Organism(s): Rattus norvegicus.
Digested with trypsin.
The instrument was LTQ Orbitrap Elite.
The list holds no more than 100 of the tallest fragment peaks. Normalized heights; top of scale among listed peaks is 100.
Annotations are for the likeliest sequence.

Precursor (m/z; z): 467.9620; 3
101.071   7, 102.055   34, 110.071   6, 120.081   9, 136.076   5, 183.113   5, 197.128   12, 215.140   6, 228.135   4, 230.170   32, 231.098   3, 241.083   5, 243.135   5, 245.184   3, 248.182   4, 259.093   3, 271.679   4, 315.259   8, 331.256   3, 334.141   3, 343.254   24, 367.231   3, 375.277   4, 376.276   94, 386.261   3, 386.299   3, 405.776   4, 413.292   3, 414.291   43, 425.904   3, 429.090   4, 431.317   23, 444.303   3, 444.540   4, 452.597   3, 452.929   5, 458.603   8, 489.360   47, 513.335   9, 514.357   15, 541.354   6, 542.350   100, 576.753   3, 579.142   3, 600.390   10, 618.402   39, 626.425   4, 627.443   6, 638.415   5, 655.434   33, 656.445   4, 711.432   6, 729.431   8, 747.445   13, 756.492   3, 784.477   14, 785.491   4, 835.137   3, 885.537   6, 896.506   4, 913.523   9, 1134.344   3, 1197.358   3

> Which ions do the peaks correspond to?
376.276 [y1] | 489.360 [y2] | 245.184 [y2^2] | 618.402 [y3] | 747.445 [y4] | 343.254 [b1] | 414.291 [b2] | 542.350 [b3] | 655.434 [b4] | 784.477 [b5] | 913.523 [b6] | 600.390 [y3-H2O] | 729.431 [y4-H2O] | 315.259 [a1] | 386.299 [a2] | 514.357 [a3] | 627.443 [a4] | 215.140 [internal-LE-CO] | 231.098 [internal-EE-CO] | 241.083 [internal-EE-H2O] | 243.135 [internal-LE] | 259.093 [internal-EE] | 101.071 [imm. Q] | 102.055 [imm. E] | 230.170 [tag ion]

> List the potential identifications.
[TMT6plex]-IAQLEEIK[TMT6plex]
How sure: secure, 99%
Lower-ranked matches: -

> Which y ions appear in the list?
y1, y2, y3 and y4.

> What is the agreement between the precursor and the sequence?
Theory gives m/z 467.9621; the error is then -0.2 ppm.

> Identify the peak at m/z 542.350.
Ion b3 is the peak at m/z 542.350: the first 3 residues (IAQ), charge 1+.

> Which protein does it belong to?
ATP synthase peripheral stalk subunit b, mitochondrial (Atp5pb, P19511), residues 132 to 139.